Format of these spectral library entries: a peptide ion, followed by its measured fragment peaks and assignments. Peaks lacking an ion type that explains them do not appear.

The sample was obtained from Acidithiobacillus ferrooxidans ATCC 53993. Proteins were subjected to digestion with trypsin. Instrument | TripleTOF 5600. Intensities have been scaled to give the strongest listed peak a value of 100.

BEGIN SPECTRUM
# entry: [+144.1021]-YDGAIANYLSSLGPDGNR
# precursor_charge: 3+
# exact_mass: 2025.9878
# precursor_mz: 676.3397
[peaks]
[136.076, 28.8] = Y immonium
[145.110, 22.1] = whole tag
[346.185, 41.7] = y_3
[423.202, 18.1] = b_2
[480.224, 16.9] = b_3
[523.265, 22.3] = a_4
[551.256, 100.0] = b_4
[558.270, 20.6] = y_5
[615.284, 42.6] = y_6
[636.347, 11.4] = a_5
[664.347, 65.6] = b_5
[735.381, 35.0] = b_6
[815.393, 21.8] = y_8
[849.424, 58.5] = b_7
[902.433, 48.1] = y_9
[1012.497, 17.9] = b_8
[1015.522, 15.3] = y_10
END SPECTRUM
Confidence in the match: high

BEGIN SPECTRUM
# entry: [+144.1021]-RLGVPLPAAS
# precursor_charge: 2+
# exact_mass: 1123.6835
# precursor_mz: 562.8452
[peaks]
[145.109, 3.4] = whole tag
[327.172, 4.2] = y_4-H2O
[345.178, 13.1] = y_4
[397.270, 5.1] = b_2-NH3
[439.288, 3.7] = b_7^2
[454.291, 13.5] = b_3-NH3
[471.318, 11.7] = b_3
[553.356, 18.7] = b_4-NH3
[570.385, 4.0] = b_4
[667.441, 29.4] = b_5
[752.525, 100.0] = a_6
[780.526, 90.8] = b_6
[948.606, 20.1] = b_8
END SPECTRUM
Confidence in the match: high

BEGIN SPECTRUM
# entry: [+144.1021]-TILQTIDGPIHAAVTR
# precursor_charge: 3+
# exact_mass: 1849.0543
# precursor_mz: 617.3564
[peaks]
[110.072, 47.5] = H immonium
[145.111, 35.6] = whole tag
[175.117, 23.4] = y_1
[218.163, 28.5] = a_1
[246.157, 62.5] = b_1
[259.139, 25.5] = y_2-NH3
[359.240, 80.6] = b_2
[444.325, 28.4] = a_3
[446.272, 41.9] = y_4
[472.327, 71.2] = b_3
[517.307, 92.3] = y_5
[600.390, 79.8] = b_4
[654.367, 100.0] = y_6
[683.423, 46.3] = b_5-H2O
[701.438, 31.6] = b_5
[767.450, 27.6] = y_7
[864.494, 26.3] = y_8
[921.524, 75.6] = y_9
[929.526, 19.6] = b_7
[986.580, 25.5] = b_8
[1036.549, 52.7] = y_10
END SPECTRUM
Confidence in the match: high

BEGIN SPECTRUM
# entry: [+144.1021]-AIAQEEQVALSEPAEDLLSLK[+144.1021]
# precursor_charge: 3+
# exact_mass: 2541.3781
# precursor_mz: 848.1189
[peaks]
[216.145, 33.9] = b_1
[291.217, 90.8] = y_1
[400.264, 56.3] = b_3
[491.325, 69.0] = y_3
[528.330, 55.4] = b_4
[604.415, 39.1] = y_4
[717.493, 35.5] = y_5
[786.406, 64.2] = b_6
[870.459, 45.4] = y_15-NH3^2
[1013.539, 59.3] = b_8
[1032.593, 34.0] = y_8
[1084.550, 46.7] = b_9
[1129.658, 100.0] = y_9
[1345.716, 34.4] = y_11
END SPECTRUM
Confidence in the match: high

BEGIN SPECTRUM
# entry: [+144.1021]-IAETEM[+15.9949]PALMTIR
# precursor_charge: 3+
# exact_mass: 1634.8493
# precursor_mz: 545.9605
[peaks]
[175.119, 33.3] = y_1
[230.203, 30.2] = a_1
[258.193, 47.9] = b_1
[271.174, 30.8] = y_2-NH3
[458.269, 100.0] = b_3
[520.297, 44.5] = y_4
[541.308, 80.7] = b_4-H2O
[559.310, 59.6] = b_4
[633.369, 71.0] = y_5
[670.344, 53.3] = b_5-H2O
[688.370, 87.6] = b_5
[704.403, 33.1] = y_6
[801.466, 81.8] = y_7
[835.413, 31.1] = b_6
END SPECTRUM
Confidence in the match: high

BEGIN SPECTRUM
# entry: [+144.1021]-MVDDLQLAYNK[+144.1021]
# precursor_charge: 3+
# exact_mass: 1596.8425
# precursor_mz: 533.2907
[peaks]
[101.072, 3.6] = Q immonium
[136.076, 8.0] = Y immonium
[145.110, 9.4] = whole tag
[185.128, 2.4] = internal LA
[248.155, 6.6] = a_1
[276.151, 10.7] = b_1
[291.216, 19.0] = y_1
[375.216, 7.5] = b_2
[388.231, 9.5] = y_2-NH3
[405.260, 23.2] = y_2
[490.244, 20.2] = b_3
[568.315, 23.0] = y_3
[605.268, 100.0] = b_4
[639.353, 16.8] = y_4
[690.355, 3.7] = a_5
[718.348, 19.3] = b_5
[752.443, 9.6] = y_5
[846.420, 16.4] = b_6
END SPECTRUM
Confidence in the match: high